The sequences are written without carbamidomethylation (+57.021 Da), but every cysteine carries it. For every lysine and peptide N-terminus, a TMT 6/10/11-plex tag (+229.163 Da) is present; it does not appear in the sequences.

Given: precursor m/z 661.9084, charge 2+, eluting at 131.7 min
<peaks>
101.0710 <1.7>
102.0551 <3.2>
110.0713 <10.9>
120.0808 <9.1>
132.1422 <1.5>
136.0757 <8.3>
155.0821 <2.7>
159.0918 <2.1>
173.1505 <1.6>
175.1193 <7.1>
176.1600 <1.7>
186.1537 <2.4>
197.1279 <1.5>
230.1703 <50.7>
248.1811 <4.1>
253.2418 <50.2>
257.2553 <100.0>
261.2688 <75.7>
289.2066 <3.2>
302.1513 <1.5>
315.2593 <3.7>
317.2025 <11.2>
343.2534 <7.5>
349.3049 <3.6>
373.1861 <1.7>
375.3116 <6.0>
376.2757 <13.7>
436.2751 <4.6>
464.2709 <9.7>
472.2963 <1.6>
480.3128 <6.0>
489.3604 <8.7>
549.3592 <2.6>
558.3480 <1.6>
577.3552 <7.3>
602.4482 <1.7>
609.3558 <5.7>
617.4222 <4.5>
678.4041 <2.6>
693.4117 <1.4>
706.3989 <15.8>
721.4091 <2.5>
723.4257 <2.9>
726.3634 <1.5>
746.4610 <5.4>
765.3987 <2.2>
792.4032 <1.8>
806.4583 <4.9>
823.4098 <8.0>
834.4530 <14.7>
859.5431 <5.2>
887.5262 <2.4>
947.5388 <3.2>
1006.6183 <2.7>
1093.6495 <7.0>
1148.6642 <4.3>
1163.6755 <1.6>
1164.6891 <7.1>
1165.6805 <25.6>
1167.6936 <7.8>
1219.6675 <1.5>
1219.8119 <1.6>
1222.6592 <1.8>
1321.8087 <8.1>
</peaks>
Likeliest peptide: SFLEQIK (confidence 0.99)
Modifications: only the fixed ones
Bond coverage: 6 of 6
Interpreted peaks: 230.17: cleaved tag | 706.40: b4 | 834.45: b5 | 376.28: y1 | 317.20: b1 | 464.27: b2 | 120.08: imm(F) | 489.36: y2 | 577.36: b3 | 746.46: y4 | 859.54: y5 | 806.46: a5 | 436.28: a2 | 617.42: y3 | 289.21: a1 | 947.54: b6 | 102.06: imm(E) | 1006.62: y6 | 678.40: a4 | 549.36: a3 | 101.07: imm(Q)

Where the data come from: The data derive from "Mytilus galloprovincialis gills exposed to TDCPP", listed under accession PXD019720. Species sampled: Mytilus galloprovincialis. Experimental condition: run type: fraction series; material: gills; mixed conditions: control, solvent control (acetone) and TDCPP 10 µg/L at 7 and 28 days; extract: high pH reversed-phase peptide fraction; fraction: fraction 7. The sample was digested using trypsin. Note that the instrument was LTQ Orbitrap Elite.